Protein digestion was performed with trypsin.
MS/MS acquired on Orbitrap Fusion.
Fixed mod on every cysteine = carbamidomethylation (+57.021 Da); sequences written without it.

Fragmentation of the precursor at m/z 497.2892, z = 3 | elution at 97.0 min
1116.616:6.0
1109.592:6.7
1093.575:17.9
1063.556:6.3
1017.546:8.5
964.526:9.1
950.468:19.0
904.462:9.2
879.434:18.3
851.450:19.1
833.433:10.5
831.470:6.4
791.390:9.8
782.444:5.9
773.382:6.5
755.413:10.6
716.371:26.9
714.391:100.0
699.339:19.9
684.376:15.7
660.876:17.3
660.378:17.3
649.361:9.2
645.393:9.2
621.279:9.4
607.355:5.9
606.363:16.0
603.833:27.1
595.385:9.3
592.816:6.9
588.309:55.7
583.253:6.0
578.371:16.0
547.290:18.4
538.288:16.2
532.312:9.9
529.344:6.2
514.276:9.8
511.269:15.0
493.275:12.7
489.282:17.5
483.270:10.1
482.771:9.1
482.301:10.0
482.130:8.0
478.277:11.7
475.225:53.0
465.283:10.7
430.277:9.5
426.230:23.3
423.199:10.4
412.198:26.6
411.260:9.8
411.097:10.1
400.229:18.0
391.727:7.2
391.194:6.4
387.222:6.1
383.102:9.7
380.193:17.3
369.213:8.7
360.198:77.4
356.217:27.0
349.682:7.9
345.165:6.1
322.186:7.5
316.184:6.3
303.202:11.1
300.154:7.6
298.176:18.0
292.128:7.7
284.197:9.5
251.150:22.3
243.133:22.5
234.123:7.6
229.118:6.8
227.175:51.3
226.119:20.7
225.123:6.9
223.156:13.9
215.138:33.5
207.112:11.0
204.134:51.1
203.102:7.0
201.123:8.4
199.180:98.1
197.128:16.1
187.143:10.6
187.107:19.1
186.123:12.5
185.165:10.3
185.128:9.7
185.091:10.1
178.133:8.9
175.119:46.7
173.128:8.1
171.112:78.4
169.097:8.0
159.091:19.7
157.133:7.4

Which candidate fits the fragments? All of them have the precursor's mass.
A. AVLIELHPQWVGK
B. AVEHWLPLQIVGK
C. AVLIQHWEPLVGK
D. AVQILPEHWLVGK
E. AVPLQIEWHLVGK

(A)
b and y ions matched: 14 for A, 6 for B, 9 for C, 5 for D and 5 for E.

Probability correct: 99%
Assignments:
imm W 159.091
b2+ 171.112
y2-H2O+ 186.123
y2-NH3+ 187.107
y2+ 204.134
b3+ 284.197
y3+ 303.202
internal-LIE 356.217
internal-ELH 380.193
internal-PQW 412.198
y7++ 426.230
y8++ 482.771
y8++ M+1 483.270
y4+ 489.282
internal-IELH 493.275
internal-PQWV 511.269
y9-H2O++ 538.288
y9++ 547.290
y10++ 603.833
y11++ 660.378
y11++ M+1 660.876
y6+ 714.391
y7+ 851.450
y8+ 964.526
y9+ 1093.575
Likely interfering peptide: LLTTIAYQLDGQR [z=3] - y1+ 175.119, b2+ 227.175, y3+ 360.198, y4+ 475.225, y5+ 588.309, y6+ 716.371, y7+ 879.434, y8+ 950.468, y9+ 1063.556